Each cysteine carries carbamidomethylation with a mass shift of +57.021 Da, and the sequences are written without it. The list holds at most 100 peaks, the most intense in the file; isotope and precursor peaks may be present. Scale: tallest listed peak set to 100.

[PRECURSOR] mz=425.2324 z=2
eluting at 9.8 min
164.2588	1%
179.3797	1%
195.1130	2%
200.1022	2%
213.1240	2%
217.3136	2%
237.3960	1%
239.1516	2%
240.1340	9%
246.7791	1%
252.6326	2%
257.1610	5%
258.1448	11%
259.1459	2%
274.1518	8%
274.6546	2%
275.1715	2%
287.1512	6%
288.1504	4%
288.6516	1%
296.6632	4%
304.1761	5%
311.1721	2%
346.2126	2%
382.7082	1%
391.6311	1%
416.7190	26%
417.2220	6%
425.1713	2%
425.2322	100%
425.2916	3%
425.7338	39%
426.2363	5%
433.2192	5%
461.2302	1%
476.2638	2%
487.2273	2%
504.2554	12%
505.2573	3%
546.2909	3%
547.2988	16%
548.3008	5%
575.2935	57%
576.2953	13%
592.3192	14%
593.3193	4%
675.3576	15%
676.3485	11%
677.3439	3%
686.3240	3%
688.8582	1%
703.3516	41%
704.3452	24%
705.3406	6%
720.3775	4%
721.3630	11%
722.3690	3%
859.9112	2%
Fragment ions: 200.10 -> internal AQ, 252.63 -> b(4)^2, 257.16 -> y(2)-18, 258.14 -> y(2)-17, 259.15 -> y(2)-17 M+1, 275.17 -> y(2), 287.15 -> b(2)-17, 288.15 -> b(5)^2, 288.65 -> b(5)^2 M+1, 304.18 -> b(2), 346.21 -> y(3), 416.72 -> parent-17^2, 417.22 -> parent-17^2 M+1, 425.23 -> parent^2, 425.73 -> parent^2 M+1, 426.24 -> parent^2 M+2, 433.22 -> b(3), 476.26 -> a(4), 487.23 -> b(4)-17, 504.26 -> b(4), 505.26 -> b(4) M+1, 546.29 -> y(5), 547.30 -> a(5), 548.30 -> a(5) M+1, 575.29 -> b(5), 576.30 -> b(5) M+1, 675.36 -> a(6), 686.32 -> b(6)-17, 703.35 -> b(6)
Putative peptide: FREAAQK
Probability: 0.99
Theoretical neutral mass: 848.4505 Da
Precursor mass error: -0.2 ppm
Bond coverage: 5 of 6
Protein match: Glyceraldehyde-3-phosphate dehydrogenase (gap, O67161)
Protein's organism: Aquifex aeolicus
Residues whose order the peaks leave open: F1-R2

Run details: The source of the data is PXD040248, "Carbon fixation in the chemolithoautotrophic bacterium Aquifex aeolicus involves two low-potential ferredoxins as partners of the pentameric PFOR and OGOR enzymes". The sample derives from Aquifex aeolicus. Conditions of this sample: strain: VF5; material: cells; medium: SME mineral medium with H2/CO2 and thiosulfate; time: late exponential phase; extract: soluble fraction. Digestion of the proteins employed trypsin. Measured on Q Exactive (HCD).